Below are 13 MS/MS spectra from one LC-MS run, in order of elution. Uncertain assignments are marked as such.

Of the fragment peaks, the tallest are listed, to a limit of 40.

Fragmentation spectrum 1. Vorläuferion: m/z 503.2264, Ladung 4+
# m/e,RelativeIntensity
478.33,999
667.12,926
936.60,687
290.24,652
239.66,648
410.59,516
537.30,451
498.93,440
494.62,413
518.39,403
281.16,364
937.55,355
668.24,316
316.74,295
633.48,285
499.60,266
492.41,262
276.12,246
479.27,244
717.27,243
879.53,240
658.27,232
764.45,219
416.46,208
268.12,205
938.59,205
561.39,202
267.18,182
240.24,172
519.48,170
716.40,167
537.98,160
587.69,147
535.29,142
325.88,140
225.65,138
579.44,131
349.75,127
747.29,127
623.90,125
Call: SRD[Dehydrated]HTVSATHGDMDQNTR
Probability: 0.55
Runners-up: S[Dehydrated]RDHTVSATHGDMDQNTR (0.30); anything else (0.15)
These differ only in where the modification sits.
What each peak is for the leading candidate: 518.39 -> y4; 633.48 -> y5; 764.45 -> y6; 879.53 -> y7; 936.60 -> y8; 537.30 -> y9²⁺; 667.12 -> y12²⁺; 716.40 -> y13²⁺; 478.33 -> b4; 239.66 -> b4²⁺; 290.24 -> b5²⁺; 537.98 -> b10²⁺; 561.39 -> b5-H2O; 498.93 -> parent-H2O⁴⁺; 479.27 -> b4 iso1; 519.48 -> y4 iso1

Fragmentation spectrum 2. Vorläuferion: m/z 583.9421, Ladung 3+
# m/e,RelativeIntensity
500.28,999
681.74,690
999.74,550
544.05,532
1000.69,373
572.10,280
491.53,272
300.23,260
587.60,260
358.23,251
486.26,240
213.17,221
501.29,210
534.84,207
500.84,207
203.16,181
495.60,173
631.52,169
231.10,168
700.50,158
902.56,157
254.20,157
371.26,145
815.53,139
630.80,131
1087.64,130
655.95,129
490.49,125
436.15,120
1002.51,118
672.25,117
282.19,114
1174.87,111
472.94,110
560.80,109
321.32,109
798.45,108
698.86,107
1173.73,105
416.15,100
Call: ETSATSSSPSDDVKPGGK
Probability: 0.99
Monoisotopic mass: 1748.8065 Da; Termini: one end was not made by the enzyme
What each peak is: 358.23 -> y4; 486.26 -> y5; 700.50 -> y7; 815.53 -> y8; 902.56 -> y9; 999.74 -> y10; 500.28 -> y10²⁺; 544.05 -> y11²⁺; 1173.73 -> y12; 587.60 -> y12²⁺; 630.80 -> y13²⁺; 681.74 -> y14²⁺; 231.10 -> b2; 490.49 -> b5; 798.45 -> y8-NH3; 491.53 -> y10-H2O²⁺; 213.17 -> b2-H2O; 300.23 -> b3-H2O; 371.26 -> b4-H2O; 203.16 -> a2; 1000.69 -> y10 iso1

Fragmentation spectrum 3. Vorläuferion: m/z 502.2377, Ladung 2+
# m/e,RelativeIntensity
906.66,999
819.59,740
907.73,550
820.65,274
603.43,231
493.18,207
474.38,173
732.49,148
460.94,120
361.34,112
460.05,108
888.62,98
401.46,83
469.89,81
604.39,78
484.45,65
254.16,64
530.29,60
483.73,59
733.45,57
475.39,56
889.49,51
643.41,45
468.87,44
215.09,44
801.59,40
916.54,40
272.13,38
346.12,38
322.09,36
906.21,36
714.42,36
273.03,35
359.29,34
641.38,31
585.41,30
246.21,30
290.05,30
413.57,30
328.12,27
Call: PSSEEIADR
Probability: 0.99
Monoisotopic mass: 1002.4618 Da; Termini: one end was not made by the enzyme
What each peak is: 361.34 -> y3; 474.38 -> y4; 603.43 -> y5; 732.49 -> y6; 819.59 -> y7; 906.66 -> y8; 530.29 -> b5; 643.41 -> b6; 585.41 -> y5-H2O; 888.62 -> y8-H2O; 254.16 -> b3-H2O; 401.46 -> y7-H2O²⁺ or b4; 493.18 -> parent-H2O²⁺; 475.39 -> y4 iso1; 604.39 -> y5 iso1; 733.45 -> y6 iso1; 820.65 -> y7 iso1; 907.73 -> y8 iso1

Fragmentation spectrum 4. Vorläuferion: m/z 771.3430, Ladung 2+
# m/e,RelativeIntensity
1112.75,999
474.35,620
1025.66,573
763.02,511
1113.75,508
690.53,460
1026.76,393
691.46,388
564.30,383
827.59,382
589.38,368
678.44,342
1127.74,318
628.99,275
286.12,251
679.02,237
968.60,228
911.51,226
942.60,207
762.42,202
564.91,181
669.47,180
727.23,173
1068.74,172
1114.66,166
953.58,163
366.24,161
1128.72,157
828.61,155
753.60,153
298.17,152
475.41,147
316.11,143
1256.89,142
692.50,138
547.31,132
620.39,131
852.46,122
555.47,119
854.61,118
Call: ADVEGQDHTN[Deamidated]GIER
Probability: 0.98
Monoisotopic mass: 1540.6754 Da
What each peak is: 474.35 -> y4; 589.38 -> y5; 690.53 -> y6; 827.59 -> y7; 942.60 -> y8; 1127.74 -> y10; 564.30 -> y10²⁺; 1256.89 -> y11; 628.99 -> y11²⁺; 678.44 -> y12²⁺; 286.12 -> b3; 852.46 -> b8; 953.58 -> b9; 1068.74 -> b10; 669.47 -> y12-H2O²⁺; 762.42 -> parent-H2O²⁺; 475.41 -> y4 iso1; 828.61 -> y7 iso1; 1128.72 -> y10 iso1

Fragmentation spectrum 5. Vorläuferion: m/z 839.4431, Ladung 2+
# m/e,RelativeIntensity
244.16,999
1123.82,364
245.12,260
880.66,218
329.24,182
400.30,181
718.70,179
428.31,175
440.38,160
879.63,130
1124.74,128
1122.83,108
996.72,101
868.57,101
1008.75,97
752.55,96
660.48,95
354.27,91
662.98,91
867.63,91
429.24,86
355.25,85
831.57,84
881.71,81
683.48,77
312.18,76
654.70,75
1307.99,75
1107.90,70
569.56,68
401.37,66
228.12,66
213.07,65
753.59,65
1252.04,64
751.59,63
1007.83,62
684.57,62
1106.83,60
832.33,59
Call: AAEGVKPVDKPDVQPQ
Probability: 0.90
Monoisotopic mass: 1676.8733 Da; Termini: one end was not made by the enzyme
What each peak is: 683.48 -> y6; 1122.83 -> y10; 329.24 -> b4; 428.31 -> b5; 752.55 -> b8; 867.63 -> b9; 354.27 -> y3-H2O; 312.18 -> b4-NH3; 400.30 -> a5; 244.16 -> y2 or a3

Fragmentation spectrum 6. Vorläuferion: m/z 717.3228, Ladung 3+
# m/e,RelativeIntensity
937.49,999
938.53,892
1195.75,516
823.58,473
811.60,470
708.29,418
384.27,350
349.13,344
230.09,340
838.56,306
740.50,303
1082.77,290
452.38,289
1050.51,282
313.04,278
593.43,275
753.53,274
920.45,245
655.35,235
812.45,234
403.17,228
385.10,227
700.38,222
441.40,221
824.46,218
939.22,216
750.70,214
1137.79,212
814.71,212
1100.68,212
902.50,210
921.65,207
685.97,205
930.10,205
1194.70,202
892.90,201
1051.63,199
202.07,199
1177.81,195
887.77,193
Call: NDTAKPLTN[Deamidated]GSLNDDDEAMK
Probability: 0.90
Runners-up: NDTAKPLTNGSLN[Deamidated]DDDEAMK (0.05)
These differ only in where the modification sits.
Monoisotopic mass: 2148.9481 Da
What each peak is for the leading candidate: 349.13 -> y3; 593.43 -> y5; 708.29 -> y6; 823.58 -> y7; 937.49 -> y8; 1050.51 -> y9; 1137.79 -> y10; 1194.70 -> y11; 230.09 -> b2; 740.50 -> b7; 1100.68 -> b11; 920.45 -> y8-NH3; 753.53 -> y14-H2O²⁺; 384.27 -> b4-H2O; 202.07 -> a2; 655.35 -> y12²⁺ or b13-H2O²⁺; 824.46 -> y7 iso1; 1051.63 -> y9 iso1

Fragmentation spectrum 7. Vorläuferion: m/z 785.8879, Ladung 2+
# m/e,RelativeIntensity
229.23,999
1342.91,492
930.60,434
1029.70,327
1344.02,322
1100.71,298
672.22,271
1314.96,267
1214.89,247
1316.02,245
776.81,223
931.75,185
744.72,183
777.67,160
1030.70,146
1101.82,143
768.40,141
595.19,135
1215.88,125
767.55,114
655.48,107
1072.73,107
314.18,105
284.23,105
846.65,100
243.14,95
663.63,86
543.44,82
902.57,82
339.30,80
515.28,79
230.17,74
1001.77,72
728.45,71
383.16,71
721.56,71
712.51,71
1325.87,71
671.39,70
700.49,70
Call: LREESEGEVANQPL
Probability: 0.85
Runners-up: anything else (0.15)
Monoisotopic mass: 1569.7635 Da; Termini: one end was not made by the enzyme
What each peak is: 229.23 -> y2; 744.72 -> b6; 930.60 -> b8; 1029.70 -> b9; 1100.71 -> b10; 1214.89 -> b11; 1342.91 -> b12; 672.22 -> b12²⁺; 339.30 -> y3-H2O; 1325.87 -> b12-NH3; 902.57 -> a8; 1001.77 -> a9; 1072.73 -> a10; 931.75 -> b8 iso1; 1030.70 -> b9 iso1; 1101.82 -> b10 iso1; 1215.88 -> b11 iso1; 1344.02 -> b12 iso1

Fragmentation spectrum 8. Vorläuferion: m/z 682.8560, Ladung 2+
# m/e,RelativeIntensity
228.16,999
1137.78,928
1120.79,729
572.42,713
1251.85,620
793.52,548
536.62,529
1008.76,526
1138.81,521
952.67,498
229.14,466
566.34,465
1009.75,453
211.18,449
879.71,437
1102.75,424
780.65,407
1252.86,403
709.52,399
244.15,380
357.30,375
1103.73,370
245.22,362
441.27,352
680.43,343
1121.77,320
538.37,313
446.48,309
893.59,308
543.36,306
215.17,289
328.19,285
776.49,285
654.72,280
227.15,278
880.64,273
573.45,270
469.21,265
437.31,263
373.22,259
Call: INEEVAHPETLL
Probability: 0.99
Monoisotopic mass: 1363.6983 Da; Termini: one end was not made by the enzyme
What each peak is: 572.42 -> y5; 709.52 -> y6; 780.65 -> y7; 879.71 -> y8; 1008.76 -> y9; 1137.78 -> y10; 1251.85 -> y11; 228.16 -> b2; 357.30 -> b3; 793.52 -> b7; 1120.79 -> b10; 227.15 -> y2-H2O; 328.19 -> y3-H2O; 211.18 -> b2-NH3; 469.21 -> b4-NH3; 776.49 -> b7-NH3; 573.45 -> y5 iso1; 880.64 -> y8 iso1; 1121.77 -> b10 iso1; 1138.81 -> y10 iso1; 1252.86 -> y11 iso1

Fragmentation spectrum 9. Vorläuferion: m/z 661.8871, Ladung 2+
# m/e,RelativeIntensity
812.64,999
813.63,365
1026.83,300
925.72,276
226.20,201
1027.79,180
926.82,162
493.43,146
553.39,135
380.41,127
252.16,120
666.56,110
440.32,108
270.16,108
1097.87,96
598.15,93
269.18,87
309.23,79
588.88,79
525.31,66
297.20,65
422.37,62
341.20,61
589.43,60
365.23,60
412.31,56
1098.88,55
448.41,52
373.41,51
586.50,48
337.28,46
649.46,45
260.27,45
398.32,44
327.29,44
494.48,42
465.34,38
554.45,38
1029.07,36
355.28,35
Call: AGPATLPENVLLK
Probability: 0.99
Monoisotopic mass: 1321.7606 Da; Termini: one end was not made by the enzyme
What each peak is: 260.27 -> y2; 373.41 -> y3; 586.50 -> y5; 812.64 -> y7; 925.72 -> y8; 1026.83 -> y9; 1097.87 -> y10; 598.15 -> y11²⁺; 226.20 -> b3; 297.20 -> b4; 398.32 -> b5; 355.28 -> y3-H2O; 380.41 -> b5-H2O; 493.43 -> b6-H2O; 269.18 -> a4; 494.48 -> b6-H2O iso1; 813.63 -> y7 iso1; 926.82 -> y8 iso1; 1027.79 -> y9 iso1; 1098.88 -> y10 iso1

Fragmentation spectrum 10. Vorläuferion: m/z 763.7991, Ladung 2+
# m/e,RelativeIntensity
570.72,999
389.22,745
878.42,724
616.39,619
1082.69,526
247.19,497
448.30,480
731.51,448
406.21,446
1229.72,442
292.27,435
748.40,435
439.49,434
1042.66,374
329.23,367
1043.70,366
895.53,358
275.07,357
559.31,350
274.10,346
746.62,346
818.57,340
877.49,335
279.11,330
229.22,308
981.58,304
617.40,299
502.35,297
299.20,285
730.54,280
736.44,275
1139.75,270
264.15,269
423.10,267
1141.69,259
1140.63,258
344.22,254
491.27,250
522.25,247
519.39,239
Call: QYNLDNM[Oxidation]MDGFY
Probability: 0.99
Monoisotopic mass: 1525.5854 Da; Termini: one end was not made by the enzyme
What each peak is: 329.23 -> y2; 292.27 -> b2; 406.21 -> b3; 519.39 -> b4; 748.40 -> b6; 895.53 -> b7; 1141.69 -> b9; 274.10 -> b2-H2O; 275.07 -> b2-NH3; 389.22 -> b3-NH3; 502.35 -> b4-NH3; 616.39 -> b5-H2O; 878.42 -> b7-NH3; 264.15 -> a2; 491.27 -> a4

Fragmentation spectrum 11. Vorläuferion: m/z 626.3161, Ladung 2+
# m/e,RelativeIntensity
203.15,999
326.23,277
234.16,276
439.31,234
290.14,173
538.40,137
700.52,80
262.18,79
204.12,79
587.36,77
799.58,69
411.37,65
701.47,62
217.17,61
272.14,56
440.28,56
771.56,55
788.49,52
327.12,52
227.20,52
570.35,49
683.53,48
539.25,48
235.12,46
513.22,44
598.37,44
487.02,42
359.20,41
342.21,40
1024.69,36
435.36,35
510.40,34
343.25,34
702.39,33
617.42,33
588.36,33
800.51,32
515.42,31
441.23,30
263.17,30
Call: NFPVEIVYSPS
Probability: 0.99
Monoisotopic mass: 1250.6183 Da; Termini: one end was not made by the enzyme
What each peak is: 203.15 -> y2; 290.14 -> y3; 262.18 -> b2; 359.20 -> b3; 587.36 -> b5; 700.52 -> b6; 799.58 -> b7; 272.14 -> y3-H2O; 342.21 -> b3-NH3; 570.35 -> b5-NH3; 683.53 -> b6-NH3; 234.16 -> a2; 771.56 -> a7; 617.42 -> parent-H2O²⁺; 588.36 -> b5 iso1; 800.51 -> b7 iso1

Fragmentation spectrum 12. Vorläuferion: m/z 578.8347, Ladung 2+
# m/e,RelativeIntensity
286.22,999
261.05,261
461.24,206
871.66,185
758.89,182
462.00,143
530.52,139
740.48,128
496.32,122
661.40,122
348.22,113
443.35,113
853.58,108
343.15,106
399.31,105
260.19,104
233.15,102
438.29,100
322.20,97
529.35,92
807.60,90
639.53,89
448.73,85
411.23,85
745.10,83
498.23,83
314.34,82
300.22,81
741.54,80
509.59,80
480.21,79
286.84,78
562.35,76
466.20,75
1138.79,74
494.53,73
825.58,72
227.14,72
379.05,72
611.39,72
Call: LSLM[Oxidation]LSPIPAV
Probability: 0.99
Monoisotopic mass: 1155.6573 Da; Termini: one end was not made by the enzyme
What each peak is: 399.31 -> y4; 496.32 -> y5; 314.34 -> b3; 461.24 -> b4; 661.40 -> b6; 871.66 -> b8; 825.58 -> y8-H2O; 443.35 -> b4-H2O; 740.48 -> b7-H2O; 853.58 -> b8-H2O; 286.22 -> y3 or a3

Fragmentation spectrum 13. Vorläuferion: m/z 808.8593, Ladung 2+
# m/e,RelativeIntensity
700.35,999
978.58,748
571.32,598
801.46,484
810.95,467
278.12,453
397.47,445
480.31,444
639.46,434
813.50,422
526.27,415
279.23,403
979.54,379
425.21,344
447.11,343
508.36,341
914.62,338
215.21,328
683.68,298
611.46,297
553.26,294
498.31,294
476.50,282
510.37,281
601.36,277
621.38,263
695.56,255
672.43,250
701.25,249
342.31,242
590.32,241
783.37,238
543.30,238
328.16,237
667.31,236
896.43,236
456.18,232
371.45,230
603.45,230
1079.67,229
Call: GYGFITPDDGGEELF
Probability: 0.85
Runners-up: anything else (0.15)
Monoisotopic mass: 1615.7042 Da; Termini: one end was not made by the enzyme
What each peak is: 279.23 -> y2; 978.58 -> y9; 1079.67 -> y10; 278.12 -> b3; 425.21 -> b4; 639.46 -> b6; 621.38 -> b6-H2O; 510.37 -> a5; 611.46 -> a6; 979.54 -> y9 iso1

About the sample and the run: This sample is of Arabidopsis thaliana origin. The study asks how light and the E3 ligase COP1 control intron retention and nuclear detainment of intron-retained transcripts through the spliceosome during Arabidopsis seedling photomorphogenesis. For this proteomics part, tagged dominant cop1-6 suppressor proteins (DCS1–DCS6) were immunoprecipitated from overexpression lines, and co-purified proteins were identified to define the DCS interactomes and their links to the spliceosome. Recorded for this sample: genotype: DCS4 overexpression (Flag tag); treatment: immunoprecipitation bait DCS4 (Flag tag). Proteins were proteolysed with trypsin. MS/MS on Orbitrap Fusion, fragmentation by HCD. Fragment masses are of low resolution, good to about 0.5 m/z.